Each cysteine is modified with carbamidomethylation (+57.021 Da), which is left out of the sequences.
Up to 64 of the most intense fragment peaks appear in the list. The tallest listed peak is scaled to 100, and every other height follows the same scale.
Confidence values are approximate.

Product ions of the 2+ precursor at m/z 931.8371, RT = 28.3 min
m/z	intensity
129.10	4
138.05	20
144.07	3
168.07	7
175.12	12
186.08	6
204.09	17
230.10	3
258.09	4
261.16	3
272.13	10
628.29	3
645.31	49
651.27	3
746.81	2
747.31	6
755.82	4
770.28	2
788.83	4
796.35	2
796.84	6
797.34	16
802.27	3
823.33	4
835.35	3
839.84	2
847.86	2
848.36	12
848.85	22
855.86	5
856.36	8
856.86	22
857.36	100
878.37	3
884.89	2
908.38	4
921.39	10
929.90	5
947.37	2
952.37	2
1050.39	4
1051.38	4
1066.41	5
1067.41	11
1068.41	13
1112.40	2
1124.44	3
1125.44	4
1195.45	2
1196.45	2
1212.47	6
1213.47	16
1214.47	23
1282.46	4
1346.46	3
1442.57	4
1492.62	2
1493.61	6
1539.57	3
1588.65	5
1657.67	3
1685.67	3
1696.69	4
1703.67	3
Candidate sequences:
1) TGTPCSM(ox)CEGDTCENK: 0.90
Mods: oxidation on M7
Molecular formula: C68H111N21O32S4
Calculated monoisotopic mass: 1861.6587 Da
Precursor error: +0.5 ppm
Intensity explained: 6%
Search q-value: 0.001
Source protein: GLIPR1 like 1 (GLIPR1L1, A0AC11AZA1)
Protein's organism: Ovis aries
Observed mass: 1861.660 Da
Residues whose order the peaks leave open: T1-T3, P4-C5, S6-M7, G10-D11, T12-E14, N15-K16
Fragment ions: y(2) = 261.16, y(5) = 651.27, y(7) = 823.33, y(8) = 952.37, y(9) = 1112.40, y(11) = 1346.46, y(13)++ = 802.27, y(1)-H2O = 129.10, y(11)-CH4SO = 1282.46, y(13)-CH4SO++ = 770.28

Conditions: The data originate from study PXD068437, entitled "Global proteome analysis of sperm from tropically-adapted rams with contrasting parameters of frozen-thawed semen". Source species: Ovis aries. Conditions of this sample: strain: hair sheep. Protein cleavage by trypsin. Acquisition instrument: Q Exactive Plus.